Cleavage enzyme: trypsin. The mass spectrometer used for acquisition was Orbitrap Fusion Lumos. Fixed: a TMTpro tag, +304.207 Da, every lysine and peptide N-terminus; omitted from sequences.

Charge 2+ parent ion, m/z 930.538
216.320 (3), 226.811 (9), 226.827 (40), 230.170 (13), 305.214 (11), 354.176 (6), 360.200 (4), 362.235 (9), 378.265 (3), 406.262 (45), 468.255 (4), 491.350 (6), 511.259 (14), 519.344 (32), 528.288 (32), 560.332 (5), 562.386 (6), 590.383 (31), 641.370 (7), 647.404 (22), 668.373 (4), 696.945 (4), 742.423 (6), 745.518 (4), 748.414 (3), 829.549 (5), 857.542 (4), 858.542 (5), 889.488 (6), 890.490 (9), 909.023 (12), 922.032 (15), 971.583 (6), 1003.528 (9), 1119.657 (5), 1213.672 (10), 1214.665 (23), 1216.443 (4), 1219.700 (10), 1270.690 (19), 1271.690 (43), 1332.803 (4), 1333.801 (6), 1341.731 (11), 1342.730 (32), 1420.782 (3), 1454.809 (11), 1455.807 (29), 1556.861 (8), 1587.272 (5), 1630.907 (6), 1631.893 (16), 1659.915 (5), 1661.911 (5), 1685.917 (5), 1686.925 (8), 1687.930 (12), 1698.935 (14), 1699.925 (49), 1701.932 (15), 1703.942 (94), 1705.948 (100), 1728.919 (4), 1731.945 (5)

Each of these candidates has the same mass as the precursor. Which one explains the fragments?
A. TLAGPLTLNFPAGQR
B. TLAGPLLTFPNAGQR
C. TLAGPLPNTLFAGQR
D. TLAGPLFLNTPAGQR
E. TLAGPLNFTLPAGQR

The answer is E, TLAGPLNFTLPAGQR. Ion matches (b and y): 13 for A, 11 for B, 11 for C, 13 for D and 17 for E.

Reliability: confident, 99%
Fragment matches:
360.200,y(3)
528.288,y(5)
641.370,y(6)
742.423,y(7)
889.488,y(8)
1003.528,y(9)
1213.672,y(11)
1270.690,y(12)
1341.731,y(13)
1454.809,y(14)
406.262,b(1)
519.344,b(2)
590.383,b(3)
647.404,b(4)
857.542,b(6)
971.583,b(7)
1219.700,b(9)
511.259,y(5)-NH3
378.265,a(1)
491.350,a(2)
562.386,a(3)
829.549,a(6)
922.032,prec-NH3 2+
354.176,internal-PAGQ
305.214,intact tag